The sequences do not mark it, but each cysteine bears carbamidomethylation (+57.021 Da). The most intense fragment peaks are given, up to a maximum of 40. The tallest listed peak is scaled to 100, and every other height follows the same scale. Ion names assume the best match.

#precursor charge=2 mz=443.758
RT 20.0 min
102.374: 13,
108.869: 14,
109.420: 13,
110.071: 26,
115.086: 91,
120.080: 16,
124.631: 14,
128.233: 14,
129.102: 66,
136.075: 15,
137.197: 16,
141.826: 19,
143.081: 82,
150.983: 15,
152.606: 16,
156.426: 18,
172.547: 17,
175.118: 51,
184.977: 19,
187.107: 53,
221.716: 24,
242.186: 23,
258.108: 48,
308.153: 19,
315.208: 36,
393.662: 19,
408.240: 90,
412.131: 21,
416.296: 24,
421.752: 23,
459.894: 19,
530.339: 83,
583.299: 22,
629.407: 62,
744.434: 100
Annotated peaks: {"y1": 175.118, "y3": 416.296, "y4": 530.339, "y5": 629.407, "y5++": 315.208, "y6": 744.434, "y7++": 408.240, "b2": 143.081, "b3": 258.108, "a2": 115.086, "KL internal": 242.186}
Candidate sequences:
* AADVNKLR | very high
Modified residues: none
Chemical formula: C37H67N13O12
Calculated mass: 885.5032 Da
Share of listed intensity explained: 57%
Bonds covered: 6 of 7
From protein: Elongation factor Ts (tsf, A5FJI4)
Position in protein: 6-13
Precursor neutral mass: 885.501 Da
Order taken from the database: K6-L7

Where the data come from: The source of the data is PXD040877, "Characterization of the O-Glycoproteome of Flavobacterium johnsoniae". The origin of the sample is Flavobacterium johnsoniae UW101. Conditions of this sample: strain: UW101; extract: SDS-PAGE gel bands, trypsin digest. The protease used was trypsin. The mass spectrometer used for acquisition was Orbitrap Fusion Lumos.